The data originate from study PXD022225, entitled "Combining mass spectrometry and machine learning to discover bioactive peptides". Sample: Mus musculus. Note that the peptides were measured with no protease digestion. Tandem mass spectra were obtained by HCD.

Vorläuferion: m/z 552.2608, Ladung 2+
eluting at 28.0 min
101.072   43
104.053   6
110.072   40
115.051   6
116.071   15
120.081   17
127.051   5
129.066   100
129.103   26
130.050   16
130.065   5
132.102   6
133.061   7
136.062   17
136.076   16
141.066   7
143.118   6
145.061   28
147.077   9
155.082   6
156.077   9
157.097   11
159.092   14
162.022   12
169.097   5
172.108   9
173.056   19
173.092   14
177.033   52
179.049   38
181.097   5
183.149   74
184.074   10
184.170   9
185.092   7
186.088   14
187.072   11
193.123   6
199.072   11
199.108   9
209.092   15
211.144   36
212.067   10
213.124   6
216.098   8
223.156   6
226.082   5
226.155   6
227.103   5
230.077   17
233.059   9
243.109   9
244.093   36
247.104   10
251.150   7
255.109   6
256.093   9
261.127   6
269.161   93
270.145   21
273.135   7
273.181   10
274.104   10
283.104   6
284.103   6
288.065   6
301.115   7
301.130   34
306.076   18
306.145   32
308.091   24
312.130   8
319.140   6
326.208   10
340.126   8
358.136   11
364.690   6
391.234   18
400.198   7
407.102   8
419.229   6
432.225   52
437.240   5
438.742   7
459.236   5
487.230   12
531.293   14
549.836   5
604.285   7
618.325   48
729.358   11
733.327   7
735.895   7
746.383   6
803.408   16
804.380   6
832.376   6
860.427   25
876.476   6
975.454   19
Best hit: GADGGQSVYHI, probability 0.99
Calculated monoisotopic mass: 1102.5043 Da; Explained intensity: 41%; Precursor neutral mass: 1102.507 Da
Peak assignments:
| m/z | ion |
|---|---|
| 129.066 | b2 |
| 269.161 | y2 |
| 432.225 | y3 |
| 618.325 | y5 |
| 101.072 | a2 |
| 110.072 | imm(H) |
| 244.093 | b3 |
| 860.427 | y8 |
| 975.454 | y9 |
| 230.077 | int. DGG |
| 136.076 | imm(Y) |
| 803.408 | y7 |
| 531.293 | y4 |
| 487.230 | int. SVYH |
| 358.136 | b5 |
| 729.358 | y6-NH3 |
| 243.109 | int. GGQ |
| 340.126 | b5-H2O |
| 216.098 | a3 |
| 251.150 | y2-H2O |
| 301.115 | b4 |
| 400.198 | int. VYH |
| 364.690 | y6-H2O²⁺ |
| 746.383 | y6 |
| 283.104 | b4-H2O |
| 132.102 | y1 |
| 226.082 | b3-H2O |